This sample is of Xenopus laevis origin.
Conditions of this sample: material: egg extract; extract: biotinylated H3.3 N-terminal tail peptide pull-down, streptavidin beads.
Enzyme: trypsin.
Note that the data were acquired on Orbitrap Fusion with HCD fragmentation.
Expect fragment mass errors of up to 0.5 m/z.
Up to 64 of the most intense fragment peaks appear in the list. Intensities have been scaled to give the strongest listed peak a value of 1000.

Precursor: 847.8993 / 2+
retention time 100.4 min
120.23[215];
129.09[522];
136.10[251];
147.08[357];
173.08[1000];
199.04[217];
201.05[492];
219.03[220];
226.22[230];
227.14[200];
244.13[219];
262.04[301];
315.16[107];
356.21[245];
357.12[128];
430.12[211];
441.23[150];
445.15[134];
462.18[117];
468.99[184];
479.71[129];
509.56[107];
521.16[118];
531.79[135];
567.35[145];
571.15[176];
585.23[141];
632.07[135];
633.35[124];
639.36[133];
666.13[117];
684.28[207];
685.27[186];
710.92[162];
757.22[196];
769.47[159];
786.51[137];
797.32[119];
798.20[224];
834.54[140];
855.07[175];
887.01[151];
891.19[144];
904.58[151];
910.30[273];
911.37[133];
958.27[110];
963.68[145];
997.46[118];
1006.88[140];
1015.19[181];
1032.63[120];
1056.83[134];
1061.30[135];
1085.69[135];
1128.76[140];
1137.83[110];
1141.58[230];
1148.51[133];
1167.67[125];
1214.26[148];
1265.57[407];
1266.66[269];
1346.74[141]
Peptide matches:
  SLNDPEELLGFW[Dioxidation]DK (prob. 0.90)
Theoretical neutral mass: 1693.7835 Da | Error: +0.3 ppm | Share of listed intensity explained: 37% | Cleavages seen: 8 of 13 | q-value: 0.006 | Source protein: TRPM8 channel-associated factor homolog (LOC108711268, A0A1L8GZZ1) | Protein positions: 664-677 | Protein's organism: Xenopus laevis | Precursor neutral mass: 1693.784 Da
Peak identities:
129.09  y1-H2O
147.08  y1
173.08  a2
201.05  b2
262.04  y2
315.16  b3
430.12  b4
462.18  y3-H2O
633.35  y10(2+)
684.28  y5
797.32  y6
910.30  y7
911.37  y7+i
1265.57  y10
1266.66  y10+i